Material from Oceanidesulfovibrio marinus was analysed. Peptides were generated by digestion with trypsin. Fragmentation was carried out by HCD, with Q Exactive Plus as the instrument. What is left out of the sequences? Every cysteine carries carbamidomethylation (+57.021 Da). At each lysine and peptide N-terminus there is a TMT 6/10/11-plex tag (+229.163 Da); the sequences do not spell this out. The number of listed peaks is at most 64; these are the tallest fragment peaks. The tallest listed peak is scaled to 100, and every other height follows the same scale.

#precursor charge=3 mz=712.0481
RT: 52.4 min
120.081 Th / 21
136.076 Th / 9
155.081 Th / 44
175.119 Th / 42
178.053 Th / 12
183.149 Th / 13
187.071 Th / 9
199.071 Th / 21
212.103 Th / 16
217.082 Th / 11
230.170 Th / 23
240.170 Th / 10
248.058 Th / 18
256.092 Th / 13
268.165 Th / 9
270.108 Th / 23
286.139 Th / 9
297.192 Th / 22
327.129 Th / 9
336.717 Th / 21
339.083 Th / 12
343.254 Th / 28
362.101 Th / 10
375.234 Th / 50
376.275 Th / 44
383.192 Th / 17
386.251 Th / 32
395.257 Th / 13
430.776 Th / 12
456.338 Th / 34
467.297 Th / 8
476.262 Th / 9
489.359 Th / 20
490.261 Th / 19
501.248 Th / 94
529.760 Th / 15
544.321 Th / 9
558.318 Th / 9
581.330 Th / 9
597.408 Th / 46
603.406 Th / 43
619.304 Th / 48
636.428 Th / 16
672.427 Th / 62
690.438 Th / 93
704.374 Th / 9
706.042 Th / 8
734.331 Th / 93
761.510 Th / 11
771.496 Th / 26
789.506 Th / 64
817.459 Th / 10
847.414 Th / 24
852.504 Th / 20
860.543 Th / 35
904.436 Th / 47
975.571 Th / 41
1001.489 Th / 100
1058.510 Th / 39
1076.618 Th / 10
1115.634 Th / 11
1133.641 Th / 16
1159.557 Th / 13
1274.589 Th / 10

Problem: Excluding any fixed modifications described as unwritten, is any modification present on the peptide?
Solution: No, nothing to report.

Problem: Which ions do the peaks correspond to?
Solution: 175.119 [y1], 375.234 [y3], 490.261 [y4], 619.304 [y5], 734.331 [y6], 847.414 [y7], 904.436 [y8], 1001.489 [y9], 501.248 [y9^2], 1058.510 [y10], 529.760 [y10^2], 1159.557 [y11], 1274.589 [y12], 343.254 [b1], 456.338 [b2], 603.406 [b3], 690.438 [b4], 789.506 [b5], 860.543 [b6], 975.571 [b7], 1076.618 [b8], 1133.641 [b9], 672.427 [b4-18], 771.496 [b5-18], 1115.634 [b9-18], 761.510 [a5], 706.042 [prec-18^3], 155.081 [int GP], 187.071 [int AD], 199.071 [int DT-18], 212.103 [int GPG], 217.082 [int DT], 268.165 [int PGI], 286.139 [int VAD], 383.192 [int PGID], 120.081 [imm(F)], 230.170 [whole tag]

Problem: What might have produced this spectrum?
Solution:
#1 ILFSVADTGPGIDEDSLR, very high

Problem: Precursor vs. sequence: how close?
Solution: Taking 712.0458 as the calculated m/z, the error equals +3.2 ppm.

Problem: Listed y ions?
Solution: y1, y3, y4, y5, y6, y7, y8, y9, y10, y11 and y12.